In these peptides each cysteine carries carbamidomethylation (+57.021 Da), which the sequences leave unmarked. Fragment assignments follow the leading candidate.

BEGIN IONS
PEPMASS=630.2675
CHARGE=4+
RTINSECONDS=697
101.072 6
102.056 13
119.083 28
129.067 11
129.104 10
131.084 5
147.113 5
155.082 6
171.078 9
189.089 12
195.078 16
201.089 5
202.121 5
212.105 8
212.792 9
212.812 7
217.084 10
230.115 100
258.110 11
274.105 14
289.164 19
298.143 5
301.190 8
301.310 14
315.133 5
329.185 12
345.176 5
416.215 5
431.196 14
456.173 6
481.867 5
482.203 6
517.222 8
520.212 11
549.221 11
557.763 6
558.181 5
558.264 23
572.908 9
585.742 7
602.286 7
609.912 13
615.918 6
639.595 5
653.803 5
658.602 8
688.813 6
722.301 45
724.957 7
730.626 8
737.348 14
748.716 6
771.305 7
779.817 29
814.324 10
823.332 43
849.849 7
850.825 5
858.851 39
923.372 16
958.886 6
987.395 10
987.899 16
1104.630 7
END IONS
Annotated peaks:
* 289.16 = y3 +GGR
* 345.18 = y6++ +RED
* 431.20 = y8++ +GD
* 517.22 = y10++ +GD
* 585.74 = y11++ +H
* 722.30 = y14++ +GES
* 481.87 = y14+++
* 779.82 = y15++ +D
* 520.21 = y15+++
* 823.33 = y16++ +S
* 549.22 = y16+++
* 858.85 = y17++ +A
* 572.91 = y17+++
* 923.37 = y18++ +E
* 615.92 = y18+++
* 958.89 = y19++ +A
* 639.60 = y19+++
* 987.40 = y20++ +G
* 658.60 = y20+++
* 730.63 = y22+++ +SE
* 230.12 = b2 +TQ
* 329.19 = b3 +V
* 416.22 = b4 +S
* 602.29 = b6 +EG
* 771.31 = y15-NH3++
* 814.32 = y16-H2O++
* 849.85 = y17-H2O++
* 212.11 = b2-H2O
* 202.12 = a2
* 301.19 = a3
* 129.07 = int(GA)
* 189.09 = int(SE-CO)
* 201.09 = int(AE)
* 217.08 = int(SE)
* 258.11 = int(EGA)
* 274.11 = int(SEG)
* 101.07 = Q immonium
* 102.06 = E immonium
* 482.20 = y14+++ 13C
* 987.90 = y20++ 13C
Top candidate: TQVSEGAEASDGESHGDGDREDGGR, probability 99%
PTMs: none
Theoretical neutral mass: 2517.0236 Da
Mass error: +6.9 ppm
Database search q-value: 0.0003
Protein match: Fibronectin type III domain-containing protein 1 (FNDC1, Q4ZHG4)
Position in protein: 775-799
Measured neutral mass: 2517.041 Da
Order taken from the database: T1-Q2, G12-S14, G16-D17, G18-D19, R20-D22, G23-R25

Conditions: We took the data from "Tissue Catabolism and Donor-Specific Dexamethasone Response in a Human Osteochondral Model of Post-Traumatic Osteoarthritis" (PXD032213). The sample material stems from Homo sapiens. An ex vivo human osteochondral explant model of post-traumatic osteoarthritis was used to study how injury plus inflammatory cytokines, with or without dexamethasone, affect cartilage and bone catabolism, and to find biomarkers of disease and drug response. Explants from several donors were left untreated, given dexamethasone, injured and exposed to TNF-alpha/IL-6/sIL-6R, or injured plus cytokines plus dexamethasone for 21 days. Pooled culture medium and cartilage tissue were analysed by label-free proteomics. The enzyme used for digestion was trypsin. Mass spectrometer Q Exactive HF-X, fragmentation HCD.